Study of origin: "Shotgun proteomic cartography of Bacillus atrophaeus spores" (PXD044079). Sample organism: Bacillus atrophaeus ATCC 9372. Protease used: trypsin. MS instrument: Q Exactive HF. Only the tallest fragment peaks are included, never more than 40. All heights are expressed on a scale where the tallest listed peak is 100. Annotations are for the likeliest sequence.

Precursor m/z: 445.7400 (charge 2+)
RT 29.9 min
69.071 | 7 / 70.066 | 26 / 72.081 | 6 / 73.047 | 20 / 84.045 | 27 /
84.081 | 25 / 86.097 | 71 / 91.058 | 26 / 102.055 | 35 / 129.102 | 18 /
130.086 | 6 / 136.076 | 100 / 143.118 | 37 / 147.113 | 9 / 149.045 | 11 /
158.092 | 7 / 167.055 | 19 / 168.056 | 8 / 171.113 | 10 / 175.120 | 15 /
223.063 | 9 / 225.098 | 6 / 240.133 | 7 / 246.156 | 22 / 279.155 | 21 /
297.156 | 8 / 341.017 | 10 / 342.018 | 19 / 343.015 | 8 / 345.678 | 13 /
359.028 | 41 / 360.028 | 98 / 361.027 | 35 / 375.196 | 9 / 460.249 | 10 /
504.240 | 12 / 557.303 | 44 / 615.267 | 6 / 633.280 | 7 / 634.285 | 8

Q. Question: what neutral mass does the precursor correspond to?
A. 889.465 Da, which is the difference m/z − 1.00728 multiplied by 2.

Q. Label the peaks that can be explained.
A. 147.113 -> y1 | 460.249 -> y4 | 557.303 -> y5 | 279.155 -> y5^2 | 171.113 -> b2 | 129.102 -> y1-H2O | 130.086 -> y1-NH3 | 143.118 -> a2 | 297.156 -> internal PAQ | 70.066 -> immonium P | 84.045 -> immonium Q-NH3 | 84.081 -> immonium K-NH3 | 86.097 -> immonium L/I | 136.076 -> immonium Y

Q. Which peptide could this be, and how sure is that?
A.
  GIYPAQNK	99%

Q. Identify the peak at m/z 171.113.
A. That peak, m/z 171.113, is b2: the first 2 residues (GI), charge 1+.

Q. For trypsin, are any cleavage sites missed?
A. None were missed.